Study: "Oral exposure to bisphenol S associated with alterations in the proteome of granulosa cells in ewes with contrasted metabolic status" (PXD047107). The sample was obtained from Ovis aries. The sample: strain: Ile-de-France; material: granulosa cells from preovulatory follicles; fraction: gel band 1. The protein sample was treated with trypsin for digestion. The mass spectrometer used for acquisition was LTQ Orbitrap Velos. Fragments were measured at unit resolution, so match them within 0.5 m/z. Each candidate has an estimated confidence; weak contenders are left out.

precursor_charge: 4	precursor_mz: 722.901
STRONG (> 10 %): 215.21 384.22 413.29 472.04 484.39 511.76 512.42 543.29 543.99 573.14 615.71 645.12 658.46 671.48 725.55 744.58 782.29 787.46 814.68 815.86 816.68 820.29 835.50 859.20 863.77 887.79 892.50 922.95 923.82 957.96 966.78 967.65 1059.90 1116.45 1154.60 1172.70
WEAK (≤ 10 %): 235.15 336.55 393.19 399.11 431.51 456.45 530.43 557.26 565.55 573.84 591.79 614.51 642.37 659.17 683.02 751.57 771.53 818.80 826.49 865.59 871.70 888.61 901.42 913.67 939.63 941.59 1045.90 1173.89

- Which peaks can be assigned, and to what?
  {"215.21": "b2", "336.55": "y6++", "413.29": "b4-H2O", "431.51": "b4", "530.43": "b5", "543.29": "y5", "614.51": "y12++", "645.12": "y20+++", "658.46": "b6", "671.48": "y6", "744.58": "y23+++", "771.53": "b7", "815.86": "y16++", "820.29": "y25+++", "859.20": "y17++", "871.70": "y8", "887.79": "y18++", "892.50": "y27+++", "922.95": "y19++", "939.63": "b9-H2O", "966.78": "y20++", "1059.90": "y22++", "1116.45": "y23++", "1154.60": "b12-H2O", "1172.70": "b12"}

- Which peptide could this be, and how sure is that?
  TISEVQLSVSAGSPHPAVGSLTVKAPLSR
Probability: 0.99

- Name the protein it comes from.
  C4a anaphylatoxin (JEQ12_010479, A0A835ZMV3), residues 657 to 685 (not unique: other genes encoding it, 3).

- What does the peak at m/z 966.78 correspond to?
  That's y20++ at m/z 966.78, in other words the last 20 residues (SAGSPHPAVGSLTVKAPLSR), charge 2+.

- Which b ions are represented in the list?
  b2, b4, b5, b6, b7 and b12.